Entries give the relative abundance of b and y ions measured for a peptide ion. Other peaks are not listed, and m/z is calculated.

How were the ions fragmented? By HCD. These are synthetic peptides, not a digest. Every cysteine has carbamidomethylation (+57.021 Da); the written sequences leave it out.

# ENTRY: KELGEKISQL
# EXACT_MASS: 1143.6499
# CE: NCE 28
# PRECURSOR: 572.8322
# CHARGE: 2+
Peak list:
132.102[10] "y1", 258.145[23] "b2", 260.160[19] "y2", 347.193[25] "y3", 371.229[37] "b3",
399.740[4] "b7^2", 428.250[23] "b4", 443.256[7] "b8^2", 460.277[6] "y4", 507.285[46] "b9^2",
557.293[43] "b5", 588.372[26] "y5", 685.388[24] "b6", 717.414[9] "y6", 774.436[60] "y7",
798.472[44] "b7", 885.504[30] "b8", 887.520[100] "y8", 1013.563[6] "b9", 1016.562[67] "y9"

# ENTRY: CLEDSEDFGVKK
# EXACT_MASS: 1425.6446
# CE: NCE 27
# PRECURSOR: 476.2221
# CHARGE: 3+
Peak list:
147.113[20] "y1", 216.152[3] "y4^2", 274.122[36] "b2", 275.208[23] "y2", 289.687[51] "y5^2",
347.200[16] "y6^2", 374.276[8] "y3", 403.165[18] "b3", 411.721[5] "y7^2", 431.298[62] "y4",
455.237[35] "y8^2", 512.751[45] "y9^2", 518.192[21] "b4", 577.272[100] "y10^2", 578.366[46] "y5",
605.224[16] "b5", 633.814[29] "y11^2", 640.777[3] "b11^2", 693.393[42] "y6", 734.266[5] "b6",
822.436[10] "y7", 849.293[20] "b7", 909.468[13] "y8", 1024.495[8] "y9", 1053.383[1] "b9",
1153.537[1] "y10"

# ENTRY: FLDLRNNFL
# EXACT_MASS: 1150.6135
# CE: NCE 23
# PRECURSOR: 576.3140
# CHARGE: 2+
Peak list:
132.102[8] "y1", 261.160[33] "b2", 279.170[13] "y2", 376.187[12] "b3", 393.213[1] "y3",
437.233[14] "b7^2", 489.271[1] "b4", 507.256[1] "y4", 510.767[38] "b8^2", 645.372[5] "b5",
663.357[10] "y5", 759.415[4] "b6", 776.441[14] "y6", 873.458[31] "b7", 891.468[100] "y7",
1004.552[11] "y8", 1020.526[14] "b8"